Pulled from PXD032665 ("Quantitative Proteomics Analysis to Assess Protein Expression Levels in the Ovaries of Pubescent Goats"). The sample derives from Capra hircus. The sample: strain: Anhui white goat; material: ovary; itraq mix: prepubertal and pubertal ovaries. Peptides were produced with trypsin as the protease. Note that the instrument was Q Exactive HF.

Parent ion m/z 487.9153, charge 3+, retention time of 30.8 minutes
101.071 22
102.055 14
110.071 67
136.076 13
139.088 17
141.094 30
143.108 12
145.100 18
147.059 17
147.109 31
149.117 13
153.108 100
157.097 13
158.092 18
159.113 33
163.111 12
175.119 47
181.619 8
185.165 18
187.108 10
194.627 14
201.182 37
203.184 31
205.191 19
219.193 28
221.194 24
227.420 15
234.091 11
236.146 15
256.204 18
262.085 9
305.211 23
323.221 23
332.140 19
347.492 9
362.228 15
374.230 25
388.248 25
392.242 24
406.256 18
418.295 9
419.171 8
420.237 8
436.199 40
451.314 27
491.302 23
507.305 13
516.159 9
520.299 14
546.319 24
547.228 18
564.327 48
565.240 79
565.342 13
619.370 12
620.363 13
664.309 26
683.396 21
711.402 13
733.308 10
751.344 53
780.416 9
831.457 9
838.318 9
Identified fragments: y1 175.119, y3 436.199, y4 565.240, y5 664.309, y6 751.344, b1 406.256, b2 507.305, b3 564.327, b4 711.402, y1-NH3 158.092, y2-NH3 332.140, y3-NH3 419.171, y4-H2O 547.228, b3-H2O 546.319, b5-H2O 780.416, Imm-E 102.055, tag ion 305.211
First choice: (+304.21)-TTGFSVESC(+71.04)R
Confidence in the match: 75%
Next best: none of these [25%]